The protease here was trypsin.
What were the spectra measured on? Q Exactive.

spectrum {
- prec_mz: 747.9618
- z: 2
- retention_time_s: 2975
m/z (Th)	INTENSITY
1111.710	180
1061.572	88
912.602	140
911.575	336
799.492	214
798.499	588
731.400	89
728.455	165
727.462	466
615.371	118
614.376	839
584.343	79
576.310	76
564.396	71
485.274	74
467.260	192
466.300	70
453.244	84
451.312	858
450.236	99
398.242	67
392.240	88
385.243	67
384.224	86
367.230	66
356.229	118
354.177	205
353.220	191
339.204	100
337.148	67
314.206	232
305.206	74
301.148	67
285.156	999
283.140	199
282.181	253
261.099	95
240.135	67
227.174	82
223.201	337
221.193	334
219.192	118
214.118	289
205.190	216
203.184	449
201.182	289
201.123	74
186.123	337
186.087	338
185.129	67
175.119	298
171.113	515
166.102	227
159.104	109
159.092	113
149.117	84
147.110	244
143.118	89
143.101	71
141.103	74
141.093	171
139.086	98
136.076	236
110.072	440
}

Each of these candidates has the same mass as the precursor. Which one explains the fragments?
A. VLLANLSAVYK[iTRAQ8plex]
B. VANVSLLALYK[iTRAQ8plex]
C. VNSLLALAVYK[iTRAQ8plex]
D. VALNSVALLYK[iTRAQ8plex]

Choice B, VANVSLLALYK[iTRAQ8plex]. Matches (b and y ions) = 2 for A, 10 for B, 4 for C and 8 for D.

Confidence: high
Matched peaks:
136.08	Imm-Y
143.12	a2
171.11	b2
283.14	int NVS-H2O
285.16	b3
301.15	int NVS
314.21	int SLL
356.23	a4
384.22	b4
385.24	int SLLA
451.31	y1
453.24	b5-H2O
584.34	b6
614.38	y2
727.46	y3
798.50	y4
911.58	y5
1111.71	y7